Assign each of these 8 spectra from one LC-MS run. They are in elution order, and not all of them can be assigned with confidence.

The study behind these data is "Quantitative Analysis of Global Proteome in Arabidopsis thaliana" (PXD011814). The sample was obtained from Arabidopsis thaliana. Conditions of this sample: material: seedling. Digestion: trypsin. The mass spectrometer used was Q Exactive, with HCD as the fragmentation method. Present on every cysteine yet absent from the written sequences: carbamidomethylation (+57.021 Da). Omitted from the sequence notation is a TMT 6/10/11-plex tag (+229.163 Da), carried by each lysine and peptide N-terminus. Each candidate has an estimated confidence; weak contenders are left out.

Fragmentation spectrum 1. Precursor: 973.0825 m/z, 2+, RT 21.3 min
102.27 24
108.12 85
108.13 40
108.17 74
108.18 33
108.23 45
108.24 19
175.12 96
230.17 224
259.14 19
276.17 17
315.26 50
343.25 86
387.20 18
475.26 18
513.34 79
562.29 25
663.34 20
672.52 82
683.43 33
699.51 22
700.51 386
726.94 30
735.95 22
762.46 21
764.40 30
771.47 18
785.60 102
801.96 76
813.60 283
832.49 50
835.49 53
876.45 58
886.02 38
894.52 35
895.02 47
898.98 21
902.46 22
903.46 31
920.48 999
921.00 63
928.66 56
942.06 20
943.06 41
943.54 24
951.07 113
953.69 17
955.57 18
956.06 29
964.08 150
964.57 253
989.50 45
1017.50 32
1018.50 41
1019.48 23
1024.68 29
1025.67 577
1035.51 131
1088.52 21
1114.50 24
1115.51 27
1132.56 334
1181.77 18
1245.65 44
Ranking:
1. LKLPN(+0.98)GVTTSAQTR - 90%
PTMs: deamidation on N5 | Formula: C79[13C]8H151N21[15N]2O26 | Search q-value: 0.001
Peaks accounted for: 175.12 y1; 230.17 intact tag; 259.14 y2-NH3; 276.17 y2; 315.26 a1; 343.25 b1; 387.20 y3-NH3; 475.26 y4; 562.29 y5; 663.34 y6; 672.52 a2; 683.43 b9-H2O^2; 700.51 b2; 726.94 b10-H2O^2; 735.95 b10^2; 762.46 b11-H2O^2; 764.40 y7; 771.47 b11^2; 785.60 a3; 801.96 y13^2; 813.60 b3; 835.49 b12^2; 886.02 b13^2; 902.46 y9-H2O; 903.46 y9-NH3; 920.48 y9; 964.08 precursor-H2O^2; 964.57 precursor-NH3^2; 1017.50 y10-H2O; 1025.67 b5; 1035.51 y10; 1132.56 y11; 1181.77 b7; 1245.65 y12

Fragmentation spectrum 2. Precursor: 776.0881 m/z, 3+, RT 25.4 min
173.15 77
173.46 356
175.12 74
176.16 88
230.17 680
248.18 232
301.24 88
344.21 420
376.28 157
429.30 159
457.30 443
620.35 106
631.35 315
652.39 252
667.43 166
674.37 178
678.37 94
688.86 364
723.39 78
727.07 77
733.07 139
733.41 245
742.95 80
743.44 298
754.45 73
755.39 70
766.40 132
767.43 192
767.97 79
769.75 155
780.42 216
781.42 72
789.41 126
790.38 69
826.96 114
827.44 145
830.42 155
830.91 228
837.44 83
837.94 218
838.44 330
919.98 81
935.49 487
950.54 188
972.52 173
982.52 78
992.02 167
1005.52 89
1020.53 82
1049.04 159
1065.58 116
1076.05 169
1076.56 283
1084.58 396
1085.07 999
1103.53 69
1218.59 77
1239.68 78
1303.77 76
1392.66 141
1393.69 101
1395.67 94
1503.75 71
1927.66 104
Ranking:
1. NLPIPADDKDDFKE with a sodium ion in place of a proton (+21.982 Da); the site is not settled - 90%
Peaks accounted for: 230.17 intact tag; 344.21 b1; 429.30 a2; 457.30 b2; 631.35 y6^2; 652.39 y3; 667.43 b4; 688.86 y7^2; 789.41 y4; 830.42 y10^2; 830.91 y10^2 iso1; 837.94 b11^2; 838.44 b11^2 iso1; 935.49 y12^2; 950.54 b7; 992.02 y13^2; 1065.58 b8

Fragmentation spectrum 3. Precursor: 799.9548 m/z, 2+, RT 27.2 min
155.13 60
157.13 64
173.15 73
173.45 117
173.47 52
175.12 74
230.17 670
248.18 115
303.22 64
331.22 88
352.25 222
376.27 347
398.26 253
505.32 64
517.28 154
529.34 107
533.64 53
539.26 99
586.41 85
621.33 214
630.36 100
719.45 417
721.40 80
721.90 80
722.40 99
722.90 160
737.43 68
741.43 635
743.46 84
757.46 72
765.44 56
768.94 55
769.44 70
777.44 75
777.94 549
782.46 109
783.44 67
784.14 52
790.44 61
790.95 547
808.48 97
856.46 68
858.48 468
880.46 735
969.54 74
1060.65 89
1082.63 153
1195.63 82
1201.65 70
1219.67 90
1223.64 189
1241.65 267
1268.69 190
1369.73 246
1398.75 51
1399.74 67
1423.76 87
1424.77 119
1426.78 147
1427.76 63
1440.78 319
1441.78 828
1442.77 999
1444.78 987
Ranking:
1. TGELIDTIEK with a sodium ion in place of a proton (+21.982 Da); the site is not settled - 90%
Peaks accounted for: 230.17 intact tag; 303.22 a1; 331.22 b1; 376.27 y1; 505.32 y2; 517.28 b3; 630.36 b4; 719.45 y4; 790.95 precursor-H2O^2; 856.46 y5; 880.46 b6; 969.54 y6; 1082.63 y7; 1223.64 b9; 1268.69 y9

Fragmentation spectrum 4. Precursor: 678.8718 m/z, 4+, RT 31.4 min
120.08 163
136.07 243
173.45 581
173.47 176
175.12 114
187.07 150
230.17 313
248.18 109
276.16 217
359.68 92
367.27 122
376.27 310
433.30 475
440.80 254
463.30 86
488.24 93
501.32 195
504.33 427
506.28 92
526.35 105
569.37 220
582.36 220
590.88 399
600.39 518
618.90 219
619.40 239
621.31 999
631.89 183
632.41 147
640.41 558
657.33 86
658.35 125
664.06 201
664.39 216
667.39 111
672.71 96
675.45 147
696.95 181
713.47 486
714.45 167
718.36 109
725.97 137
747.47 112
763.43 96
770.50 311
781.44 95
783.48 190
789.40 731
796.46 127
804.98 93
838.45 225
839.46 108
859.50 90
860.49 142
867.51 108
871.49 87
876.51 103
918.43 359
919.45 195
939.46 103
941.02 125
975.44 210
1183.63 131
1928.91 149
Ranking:
1. TVAVIGPNSDVTETM(+15.99)IGNYAGK via the M+1 peak - 90%
PTMs: oxidation on M15 | Formula: C112[13C]8H197N27[15N]2O39S | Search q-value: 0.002
Peaks accounted for: 136.07 imm(Y); 230.17 intact tag; 376.27 y1; 433.30 y2; 501.32 b3; 504.33 y3; 600.39 b4; 667.39 y4; 713.47 b5; 770.50 b6; 781.44 y5; 838.45 y6; 1183.63 b10

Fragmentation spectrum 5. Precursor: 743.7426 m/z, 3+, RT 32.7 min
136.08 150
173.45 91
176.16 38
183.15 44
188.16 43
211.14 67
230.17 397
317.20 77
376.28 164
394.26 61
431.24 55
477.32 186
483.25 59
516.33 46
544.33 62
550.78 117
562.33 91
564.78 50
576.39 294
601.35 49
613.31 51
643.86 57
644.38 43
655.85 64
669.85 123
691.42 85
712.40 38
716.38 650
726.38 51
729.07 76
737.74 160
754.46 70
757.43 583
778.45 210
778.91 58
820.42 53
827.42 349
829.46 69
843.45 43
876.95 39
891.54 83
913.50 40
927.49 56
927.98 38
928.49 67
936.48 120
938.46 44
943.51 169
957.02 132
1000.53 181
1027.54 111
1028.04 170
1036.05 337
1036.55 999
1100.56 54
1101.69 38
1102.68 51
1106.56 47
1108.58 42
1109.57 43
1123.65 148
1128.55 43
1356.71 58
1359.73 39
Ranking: unidentified

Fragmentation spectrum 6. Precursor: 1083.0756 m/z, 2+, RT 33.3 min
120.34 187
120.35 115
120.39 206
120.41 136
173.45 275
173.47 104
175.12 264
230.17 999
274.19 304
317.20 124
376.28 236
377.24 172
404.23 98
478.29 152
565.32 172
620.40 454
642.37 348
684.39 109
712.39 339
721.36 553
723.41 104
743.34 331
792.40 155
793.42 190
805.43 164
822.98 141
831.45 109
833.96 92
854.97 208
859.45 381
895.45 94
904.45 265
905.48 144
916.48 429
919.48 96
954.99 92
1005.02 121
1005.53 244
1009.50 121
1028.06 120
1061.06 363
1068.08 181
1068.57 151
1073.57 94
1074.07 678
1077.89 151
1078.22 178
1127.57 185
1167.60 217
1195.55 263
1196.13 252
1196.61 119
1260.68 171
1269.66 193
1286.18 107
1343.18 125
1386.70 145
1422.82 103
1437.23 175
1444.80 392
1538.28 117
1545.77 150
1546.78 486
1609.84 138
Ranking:
1. SSTTDALSGVVFEPFK + a sodium ion in place of a proton (+21.982 Da) (site open) - 40%
Peaks accounted for: 230.17 intact tag; 317.20 b1; 376.28 y1; 404.23 b2; 620.40 y3; 721.36 b5; 792.40 b6; 905.48 b7; 916.48 y15-NH3^2; 1074.07 precursor-H2O^2; 1260.68 y9; 1444.80 y11; 1545.77 b13

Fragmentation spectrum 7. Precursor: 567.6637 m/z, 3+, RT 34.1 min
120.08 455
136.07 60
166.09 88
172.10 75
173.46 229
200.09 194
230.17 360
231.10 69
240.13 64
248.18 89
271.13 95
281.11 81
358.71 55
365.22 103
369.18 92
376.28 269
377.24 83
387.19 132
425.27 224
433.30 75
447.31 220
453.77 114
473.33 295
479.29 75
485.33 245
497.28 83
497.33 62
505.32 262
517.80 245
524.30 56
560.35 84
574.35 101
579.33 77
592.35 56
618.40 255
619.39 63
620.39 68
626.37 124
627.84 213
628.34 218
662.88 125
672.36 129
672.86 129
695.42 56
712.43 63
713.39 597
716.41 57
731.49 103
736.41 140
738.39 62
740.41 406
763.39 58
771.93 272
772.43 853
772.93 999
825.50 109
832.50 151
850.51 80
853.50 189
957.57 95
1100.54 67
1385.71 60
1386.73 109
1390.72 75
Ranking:
1. FFLGVGIPGDAK with a sodium ion in place of a proton (+21.982 Da); the site is not settled - 40%
Peaks accounted for: 120.08 imm(F); 230.17 intact tag; 376.28 y1; 377.24 b1; 447.31 y2; 524.30 b2; 619.39 b3-H2O; 662.88 y11^2; 738.39 y5; 832.50 b6-H2O; 850.51 b6

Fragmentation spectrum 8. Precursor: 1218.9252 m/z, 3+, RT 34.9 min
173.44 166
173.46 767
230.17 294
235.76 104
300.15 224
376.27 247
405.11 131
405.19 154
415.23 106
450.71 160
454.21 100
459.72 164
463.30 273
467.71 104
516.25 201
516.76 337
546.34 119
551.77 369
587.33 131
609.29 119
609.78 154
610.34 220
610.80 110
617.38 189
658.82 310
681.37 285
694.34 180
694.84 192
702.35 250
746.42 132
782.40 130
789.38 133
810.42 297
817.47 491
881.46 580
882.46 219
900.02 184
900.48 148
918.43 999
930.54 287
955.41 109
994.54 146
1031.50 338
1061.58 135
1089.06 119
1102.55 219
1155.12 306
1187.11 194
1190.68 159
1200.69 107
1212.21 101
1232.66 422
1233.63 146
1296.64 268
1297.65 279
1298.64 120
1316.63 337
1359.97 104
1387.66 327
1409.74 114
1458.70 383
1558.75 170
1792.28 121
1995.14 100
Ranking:
1. EVEDSELADVAAVSAGNNDEIGNMIAEAM(+15.99)SK via the M+1 peak - 98%
PTMs: oxidation on M29 | Formula: C145[13C]8H251N37[15N]2O59S2 | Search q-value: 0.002
Peaks accounted for: 230.17 intact tag; 300.15 int(LAD); 376.27 y1; 463.30 y2; 546.34 y3-CH4SO; 587.33 b3; 610.34 y3; 617.38 y4-CH4SO; 681.37 y4; 702.35 b4; 746.42 y5-CH4SO; 789.38 b5; 810.42 y5; 881.46 y6; 918.43 b6; 930.54 y7-CH4SO; 994.54 y7; 1031.50 b7; 1061.58 y8-CH4SO; 1102.55 b8; 1296.64 y10; 1298.64 b10-H2O; 1316.63 b10; 1387.66 b11; 1409.74 y11; 1458.70 b12